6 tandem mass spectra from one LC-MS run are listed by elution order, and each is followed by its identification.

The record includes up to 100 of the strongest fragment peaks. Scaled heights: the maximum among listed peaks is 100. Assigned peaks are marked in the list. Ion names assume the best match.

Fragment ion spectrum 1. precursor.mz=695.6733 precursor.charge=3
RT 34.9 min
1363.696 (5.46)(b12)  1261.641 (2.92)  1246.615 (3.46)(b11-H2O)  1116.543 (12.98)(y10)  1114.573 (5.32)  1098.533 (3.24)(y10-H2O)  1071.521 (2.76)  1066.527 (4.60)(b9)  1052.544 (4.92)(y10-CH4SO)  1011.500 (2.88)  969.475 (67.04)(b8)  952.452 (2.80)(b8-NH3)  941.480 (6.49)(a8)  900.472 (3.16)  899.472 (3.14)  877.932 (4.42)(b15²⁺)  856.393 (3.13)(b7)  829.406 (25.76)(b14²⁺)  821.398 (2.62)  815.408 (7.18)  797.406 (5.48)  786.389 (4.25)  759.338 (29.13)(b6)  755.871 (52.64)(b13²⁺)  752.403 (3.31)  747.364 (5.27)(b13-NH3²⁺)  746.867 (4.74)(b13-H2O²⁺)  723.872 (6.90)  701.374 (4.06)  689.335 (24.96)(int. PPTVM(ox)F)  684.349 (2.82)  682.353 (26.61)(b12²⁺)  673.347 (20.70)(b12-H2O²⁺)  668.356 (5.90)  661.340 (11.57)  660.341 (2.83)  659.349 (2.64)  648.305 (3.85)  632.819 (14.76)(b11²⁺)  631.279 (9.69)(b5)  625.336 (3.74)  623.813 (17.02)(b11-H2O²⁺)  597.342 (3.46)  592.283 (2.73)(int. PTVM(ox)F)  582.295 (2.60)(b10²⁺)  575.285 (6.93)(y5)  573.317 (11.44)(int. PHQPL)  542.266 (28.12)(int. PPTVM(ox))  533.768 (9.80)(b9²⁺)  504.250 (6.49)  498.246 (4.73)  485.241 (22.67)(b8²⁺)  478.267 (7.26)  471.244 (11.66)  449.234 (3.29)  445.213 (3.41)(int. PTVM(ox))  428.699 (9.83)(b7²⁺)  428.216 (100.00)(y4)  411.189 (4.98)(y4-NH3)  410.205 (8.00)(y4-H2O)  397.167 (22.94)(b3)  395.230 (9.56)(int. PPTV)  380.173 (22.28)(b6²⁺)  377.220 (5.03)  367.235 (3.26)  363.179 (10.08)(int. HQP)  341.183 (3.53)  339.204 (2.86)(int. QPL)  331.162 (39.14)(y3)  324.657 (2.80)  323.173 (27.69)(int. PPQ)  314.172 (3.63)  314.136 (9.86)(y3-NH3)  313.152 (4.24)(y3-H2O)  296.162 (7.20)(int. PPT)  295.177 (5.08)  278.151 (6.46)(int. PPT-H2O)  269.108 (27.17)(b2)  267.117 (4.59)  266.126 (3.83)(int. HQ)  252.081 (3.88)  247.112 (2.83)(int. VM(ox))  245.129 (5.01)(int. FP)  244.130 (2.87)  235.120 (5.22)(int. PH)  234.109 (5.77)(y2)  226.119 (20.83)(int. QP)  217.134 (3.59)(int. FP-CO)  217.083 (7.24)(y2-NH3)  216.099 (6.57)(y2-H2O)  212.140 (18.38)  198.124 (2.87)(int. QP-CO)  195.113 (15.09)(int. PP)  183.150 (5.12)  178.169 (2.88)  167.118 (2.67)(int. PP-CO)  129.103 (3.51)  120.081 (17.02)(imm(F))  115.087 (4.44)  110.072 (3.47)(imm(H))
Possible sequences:
* MHQPHQPLPPTVM(ox)FPPQS, secure
Mods: oxidation on M13
Molecular formula: C94H141N25O25S2
Calculated mass: 2083.9972 Da
Matched intensity: 82%

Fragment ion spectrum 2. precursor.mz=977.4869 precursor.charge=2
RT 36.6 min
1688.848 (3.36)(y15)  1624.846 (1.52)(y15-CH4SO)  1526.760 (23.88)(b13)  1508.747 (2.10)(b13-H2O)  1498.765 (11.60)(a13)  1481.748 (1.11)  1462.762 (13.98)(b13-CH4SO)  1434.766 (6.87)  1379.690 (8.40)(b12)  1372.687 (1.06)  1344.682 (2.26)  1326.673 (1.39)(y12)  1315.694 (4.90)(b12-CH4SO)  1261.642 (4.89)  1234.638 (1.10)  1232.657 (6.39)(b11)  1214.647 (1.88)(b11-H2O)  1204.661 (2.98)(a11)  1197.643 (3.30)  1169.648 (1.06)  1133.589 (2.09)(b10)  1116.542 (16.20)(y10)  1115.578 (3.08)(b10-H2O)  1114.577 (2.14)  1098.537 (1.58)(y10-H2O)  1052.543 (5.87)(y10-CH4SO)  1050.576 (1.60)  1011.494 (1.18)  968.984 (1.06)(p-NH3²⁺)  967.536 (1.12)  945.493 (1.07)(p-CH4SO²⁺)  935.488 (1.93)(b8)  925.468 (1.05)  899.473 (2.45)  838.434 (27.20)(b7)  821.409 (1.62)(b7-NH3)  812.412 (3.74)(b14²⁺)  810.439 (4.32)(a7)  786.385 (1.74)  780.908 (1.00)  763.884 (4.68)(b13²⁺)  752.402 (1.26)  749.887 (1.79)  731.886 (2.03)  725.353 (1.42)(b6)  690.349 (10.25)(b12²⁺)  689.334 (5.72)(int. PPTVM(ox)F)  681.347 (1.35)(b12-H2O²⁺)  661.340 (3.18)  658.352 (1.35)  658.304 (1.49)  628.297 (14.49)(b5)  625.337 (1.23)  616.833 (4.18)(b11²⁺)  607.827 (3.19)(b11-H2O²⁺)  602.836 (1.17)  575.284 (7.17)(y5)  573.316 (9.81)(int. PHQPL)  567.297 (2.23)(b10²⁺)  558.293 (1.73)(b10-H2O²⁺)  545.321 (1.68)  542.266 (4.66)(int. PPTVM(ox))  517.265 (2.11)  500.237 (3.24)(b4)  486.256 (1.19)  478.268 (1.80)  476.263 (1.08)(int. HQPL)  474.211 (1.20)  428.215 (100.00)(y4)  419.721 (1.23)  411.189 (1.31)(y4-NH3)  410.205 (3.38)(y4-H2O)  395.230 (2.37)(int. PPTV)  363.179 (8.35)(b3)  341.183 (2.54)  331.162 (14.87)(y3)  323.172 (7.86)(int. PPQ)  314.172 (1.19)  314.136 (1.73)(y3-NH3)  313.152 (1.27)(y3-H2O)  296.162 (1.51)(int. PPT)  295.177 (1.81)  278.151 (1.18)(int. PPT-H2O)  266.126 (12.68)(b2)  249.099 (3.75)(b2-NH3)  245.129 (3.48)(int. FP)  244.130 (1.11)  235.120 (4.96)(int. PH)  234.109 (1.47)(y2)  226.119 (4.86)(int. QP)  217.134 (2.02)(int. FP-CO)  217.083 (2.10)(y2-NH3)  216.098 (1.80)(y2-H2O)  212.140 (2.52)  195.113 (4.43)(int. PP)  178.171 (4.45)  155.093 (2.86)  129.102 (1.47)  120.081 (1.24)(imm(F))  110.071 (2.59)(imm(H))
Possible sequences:
* HQPHQPLPPTVM(ox)FPPQS, secure
Mods: oxidation on M12
Molecular formula: C89H132N24O24S
Calculated mass: 1952.9567 Da
Matched intensity: 85%

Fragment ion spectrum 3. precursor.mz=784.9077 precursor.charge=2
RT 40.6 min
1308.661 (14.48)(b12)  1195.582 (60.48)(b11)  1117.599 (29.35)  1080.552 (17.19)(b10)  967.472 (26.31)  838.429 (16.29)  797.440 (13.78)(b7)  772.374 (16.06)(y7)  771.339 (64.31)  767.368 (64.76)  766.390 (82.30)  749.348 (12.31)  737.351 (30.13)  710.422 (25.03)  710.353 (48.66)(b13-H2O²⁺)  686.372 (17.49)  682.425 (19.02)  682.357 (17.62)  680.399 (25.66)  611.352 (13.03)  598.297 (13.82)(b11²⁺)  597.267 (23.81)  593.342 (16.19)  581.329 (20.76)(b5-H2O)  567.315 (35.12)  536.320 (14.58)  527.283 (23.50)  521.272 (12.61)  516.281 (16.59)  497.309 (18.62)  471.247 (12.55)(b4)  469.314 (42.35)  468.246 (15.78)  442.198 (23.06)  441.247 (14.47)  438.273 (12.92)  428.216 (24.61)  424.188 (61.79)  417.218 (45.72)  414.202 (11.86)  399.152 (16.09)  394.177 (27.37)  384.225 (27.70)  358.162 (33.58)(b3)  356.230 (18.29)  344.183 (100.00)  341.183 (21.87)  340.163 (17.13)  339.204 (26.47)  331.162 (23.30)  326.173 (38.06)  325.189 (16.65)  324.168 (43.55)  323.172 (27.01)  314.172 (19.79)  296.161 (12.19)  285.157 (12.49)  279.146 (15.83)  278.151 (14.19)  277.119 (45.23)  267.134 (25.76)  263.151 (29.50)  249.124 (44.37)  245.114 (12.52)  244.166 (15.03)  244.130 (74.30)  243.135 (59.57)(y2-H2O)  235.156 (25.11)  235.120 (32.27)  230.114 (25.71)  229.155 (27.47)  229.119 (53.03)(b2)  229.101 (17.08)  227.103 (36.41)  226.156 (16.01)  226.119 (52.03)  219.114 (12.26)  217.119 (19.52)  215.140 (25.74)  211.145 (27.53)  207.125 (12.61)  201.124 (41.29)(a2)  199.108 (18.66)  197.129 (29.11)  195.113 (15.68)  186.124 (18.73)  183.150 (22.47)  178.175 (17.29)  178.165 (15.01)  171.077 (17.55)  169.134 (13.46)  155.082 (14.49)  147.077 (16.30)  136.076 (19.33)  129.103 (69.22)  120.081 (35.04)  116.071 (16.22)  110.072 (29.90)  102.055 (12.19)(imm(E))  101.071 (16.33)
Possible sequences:
* VEELKPTPEGDLEI, probable
Mods: none
Molecular formula: C69H113N15O26
Calculated mass: 1567.7981 Da
Matched intensity: 15%

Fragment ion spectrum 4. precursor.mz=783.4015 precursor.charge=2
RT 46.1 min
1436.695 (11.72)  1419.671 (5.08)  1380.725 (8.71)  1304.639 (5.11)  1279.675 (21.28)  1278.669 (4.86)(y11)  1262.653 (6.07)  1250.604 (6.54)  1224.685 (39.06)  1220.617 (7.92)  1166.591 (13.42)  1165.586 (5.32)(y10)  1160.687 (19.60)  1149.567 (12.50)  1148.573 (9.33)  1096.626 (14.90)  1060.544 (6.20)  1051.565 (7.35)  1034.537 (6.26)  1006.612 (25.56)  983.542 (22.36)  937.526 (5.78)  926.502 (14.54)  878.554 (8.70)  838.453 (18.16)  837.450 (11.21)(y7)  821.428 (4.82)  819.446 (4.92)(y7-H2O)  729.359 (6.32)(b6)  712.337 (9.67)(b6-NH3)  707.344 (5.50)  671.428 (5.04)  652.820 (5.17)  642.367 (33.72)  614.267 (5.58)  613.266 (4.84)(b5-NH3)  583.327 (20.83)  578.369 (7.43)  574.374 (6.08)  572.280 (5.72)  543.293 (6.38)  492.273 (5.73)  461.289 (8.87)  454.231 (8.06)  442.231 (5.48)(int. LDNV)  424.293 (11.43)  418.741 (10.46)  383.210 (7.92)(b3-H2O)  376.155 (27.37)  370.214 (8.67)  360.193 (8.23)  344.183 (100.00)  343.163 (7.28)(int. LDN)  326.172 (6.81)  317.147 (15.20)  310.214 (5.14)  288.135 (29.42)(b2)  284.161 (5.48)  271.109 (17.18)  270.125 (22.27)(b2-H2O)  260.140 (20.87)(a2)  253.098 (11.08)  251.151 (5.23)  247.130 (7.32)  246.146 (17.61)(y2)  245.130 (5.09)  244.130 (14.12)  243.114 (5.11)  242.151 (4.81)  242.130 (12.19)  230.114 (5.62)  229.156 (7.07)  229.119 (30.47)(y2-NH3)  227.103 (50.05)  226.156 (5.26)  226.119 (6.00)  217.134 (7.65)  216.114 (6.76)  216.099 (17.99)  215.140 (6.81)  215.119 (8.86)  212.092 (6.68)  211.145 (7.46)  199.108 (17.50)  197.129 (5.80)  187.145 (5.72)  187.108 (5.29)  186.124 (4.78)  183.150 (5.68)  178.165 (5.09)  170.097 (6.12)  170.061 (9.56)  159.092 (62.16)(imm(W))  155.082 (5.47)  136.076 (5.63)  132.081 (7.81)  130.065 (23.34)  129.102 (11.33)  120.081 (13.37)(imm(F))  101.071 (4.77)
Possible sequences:
* WTLDNVKTFNTNI, probable
Mods: none
Molecular formula: C71H108N18O22
Calculated mass: 1564.7886 Da
Matched intensity: 21%

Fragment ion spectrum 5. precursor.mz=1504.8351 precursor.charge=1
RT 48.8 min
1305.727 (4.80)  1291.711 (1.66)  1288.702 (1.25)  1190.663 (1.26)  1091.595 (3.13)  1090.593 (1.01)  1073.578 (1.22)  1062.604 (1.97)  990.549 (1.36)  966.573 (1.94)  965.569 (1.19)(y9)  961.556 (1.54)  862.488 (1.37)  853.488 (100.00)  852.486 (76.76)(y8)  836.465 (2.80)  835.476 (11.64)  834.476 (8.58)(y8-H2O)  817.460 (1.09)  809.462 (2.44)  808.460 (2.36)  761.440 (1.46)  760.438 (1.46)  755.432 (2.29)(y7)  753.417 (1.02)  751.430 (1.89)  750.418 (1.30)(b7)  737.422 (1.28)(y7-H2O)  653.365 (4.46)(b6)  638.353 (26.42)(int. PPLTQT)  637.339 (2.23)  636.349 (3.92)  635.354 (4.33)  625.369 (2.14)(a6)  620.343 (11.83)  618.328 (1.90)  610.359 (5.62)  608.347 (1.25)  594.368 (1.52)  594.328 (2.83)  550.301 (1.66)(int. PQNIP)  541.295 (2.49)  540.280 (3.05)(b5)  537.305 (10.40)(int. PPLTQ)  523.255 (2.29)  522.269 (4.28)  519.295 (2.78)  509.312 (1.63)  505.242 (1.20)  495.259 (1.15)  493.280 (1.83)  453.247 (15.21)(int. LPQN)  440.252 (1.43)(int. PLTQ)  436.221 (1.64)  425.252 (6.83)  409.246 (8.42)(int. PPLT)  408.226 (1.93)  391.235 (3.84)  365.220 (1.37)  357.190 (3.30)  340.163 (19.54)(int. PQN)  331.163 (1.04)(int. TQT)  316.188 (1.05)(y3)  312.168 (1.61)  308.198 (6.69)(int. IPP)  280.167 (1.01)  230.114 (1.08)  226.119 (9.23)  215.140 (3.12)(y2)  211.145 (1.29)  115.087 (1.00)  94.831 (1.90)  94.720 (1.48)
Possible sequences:
* SLPQNIPPLTQTPV, probable
Mods: none
Molecular formula: C68H113N17O21
Calculated mass: 1503.8297 Da
Matched intensity: 45%

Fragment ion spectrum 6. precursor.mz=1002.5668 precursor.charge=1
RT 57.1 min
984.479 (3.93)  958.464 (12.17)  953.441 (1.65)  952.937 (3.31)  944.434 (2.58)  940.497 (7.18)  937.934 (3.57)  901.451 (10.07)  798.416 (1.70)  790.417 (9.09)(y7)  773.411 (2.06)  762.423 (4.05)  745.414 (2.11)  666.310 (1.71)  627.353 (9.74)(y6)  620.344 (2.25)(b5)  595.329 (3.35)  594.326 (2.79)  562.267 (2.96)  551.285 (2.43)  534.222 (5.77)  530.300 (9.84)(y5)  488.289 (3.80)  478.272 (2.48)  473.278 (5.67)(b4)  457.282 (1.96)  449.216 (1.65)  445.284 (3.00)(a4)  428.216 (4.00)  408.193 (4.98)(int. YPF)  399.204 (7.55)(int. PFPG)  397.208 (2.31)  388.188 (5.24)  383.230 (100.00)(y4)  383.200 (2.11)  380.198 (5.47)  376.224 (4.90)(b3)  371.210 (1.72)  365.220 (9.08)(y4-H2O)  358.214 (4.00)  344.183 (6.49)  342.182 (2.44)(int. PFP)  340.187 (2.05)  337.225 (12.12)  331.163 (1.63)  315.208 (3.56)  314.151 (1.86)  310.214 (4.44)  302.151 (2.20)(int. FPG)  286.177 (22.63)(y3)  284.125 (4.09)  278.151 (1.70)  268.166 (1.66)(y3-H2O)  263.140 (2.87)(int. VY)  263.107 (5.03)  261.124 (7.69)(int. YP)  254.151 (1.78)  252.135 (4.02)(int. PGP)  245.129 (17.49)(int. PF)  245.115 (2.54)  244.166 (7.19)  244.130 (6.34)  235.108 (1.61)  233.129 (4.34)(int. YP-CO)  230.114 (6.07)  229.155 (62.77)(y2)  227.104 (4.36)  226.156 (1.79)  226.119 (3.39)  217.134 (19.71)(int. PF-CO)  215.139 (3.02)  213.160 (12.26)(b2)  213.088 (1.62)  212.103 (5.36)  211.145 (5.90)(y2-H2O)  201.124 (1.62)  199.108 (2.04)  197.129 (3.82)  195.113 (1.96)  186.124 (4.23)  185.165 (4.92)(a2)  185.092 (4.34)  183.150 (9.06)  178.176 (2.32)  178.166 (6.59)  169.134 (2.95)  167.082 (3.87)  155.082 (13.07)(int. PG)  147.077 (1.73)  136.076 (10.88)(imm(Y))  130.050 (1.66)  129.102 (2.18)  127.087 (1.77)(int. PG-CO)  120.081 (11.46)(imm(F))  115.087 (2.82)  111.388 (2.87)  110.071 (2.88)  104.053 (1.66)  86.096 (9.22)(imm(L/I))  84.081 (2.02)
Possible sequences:
* LVYPFPGPI, secure
Mods: none
Molecular formula: C52H75N9O11
Calculated mass: 1001.5586 Da
Matched intensity: 60%

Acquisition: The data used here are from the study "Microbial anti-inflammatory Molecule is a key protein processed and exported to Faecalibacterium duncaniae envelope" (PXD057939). This sample is of Faecalibacterium duncaniae origin. Recorded for this sample: strain: A2-165; medium: BHIS-GAC (brain heart infusion, yeast extract, glucose, acetate, cysteine); material: culture supernatant; extract: Oasis HLB solid-phase extraction, 10 kDa filtrate (peptides); time: 25 h (late stationary phase). Note that the peptides were measured with no protease digestion. The instrument was Orbitrap Fusion Lumos, and the fragmentation method was HCD.